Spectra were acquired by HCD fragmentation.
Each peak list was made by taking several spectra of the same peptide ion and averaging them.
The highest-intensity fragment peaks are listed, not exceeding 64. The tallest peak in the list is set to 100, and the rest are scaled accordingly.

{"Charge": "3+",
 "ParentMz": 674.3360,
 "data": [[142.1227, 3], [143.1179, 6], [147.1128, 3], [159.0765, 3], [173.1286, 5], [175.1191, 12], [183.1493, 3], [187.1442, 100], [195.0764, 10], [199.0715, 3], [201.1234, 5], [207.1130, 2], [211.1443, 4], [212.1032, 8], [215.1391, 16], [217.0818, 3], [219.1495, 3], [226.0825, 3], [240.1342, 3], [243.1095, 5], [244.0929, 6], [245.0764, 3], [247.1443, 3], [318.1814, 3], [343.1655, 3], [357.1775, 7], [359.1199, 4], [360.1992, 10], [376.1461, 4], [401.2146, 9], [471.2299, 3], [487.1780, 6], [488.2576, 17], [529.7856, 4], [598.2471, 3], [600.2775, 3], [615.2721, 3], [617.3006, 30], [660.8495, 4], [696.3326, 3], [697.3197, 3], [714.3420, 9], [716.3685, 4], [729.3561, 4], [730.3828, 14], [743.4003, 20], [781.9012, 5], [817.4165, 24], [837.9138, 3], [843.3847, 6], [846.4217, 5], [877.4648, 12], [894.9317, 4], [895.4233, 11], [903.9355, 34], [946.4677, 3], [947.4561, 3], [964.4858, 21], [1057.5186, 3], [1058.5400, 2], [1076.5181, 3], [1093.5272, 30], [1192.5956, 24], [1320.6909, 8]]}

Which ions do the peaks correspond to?
175.1191: y(1) +R | 360.1992: y(3) +GQ | 488.2576: y(4) +Q | 617.3006: y(5) +E | 730.3828: y(6) +I | 817.4165: y(7) +S | 964.4858: y(8) +F | 1093.5272: y(9) +E | 1192.5956: y(10) +V | 1320.6909: y(11) +K | 660.8495: y(11)^2 | 781.9012: y(13)^2 +NQ | 846.4217: y(14)^2 +E | 903.9355: y(15)^2 +N[Deamidated] | 215.1391: b(2) +TL | 1057.5186: b(9) | 471.2299: y(4)-17 | 600.2775: y(5)-17 | 946.4677: y(8)-18 | 947.4561: y(8)-17 | 716.3685: y(12)-17^2 | 837.9138: y(14)-17^2 | 894.9317: y(15)-18^2 | 895.4233: y(15)-17^2 | 187.1442: a(2) | 173.1286: SI-28 internal | 201.1234: SI internal | 217.0818: N[Deamidated]E-28 internal | 226.0825: EN-18 internal | 243.1095: NQ internal | 244.0929: EN internal | 245.0764: N[Deamidated]E internal | 359.1199: N[Deamidated]EN internal | 487.1780: N[Deamidated]ENQ internal

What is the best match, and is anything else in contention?
TLN[Deamidated]ENQKVEFSIEQGQR
Estimated confidence: confident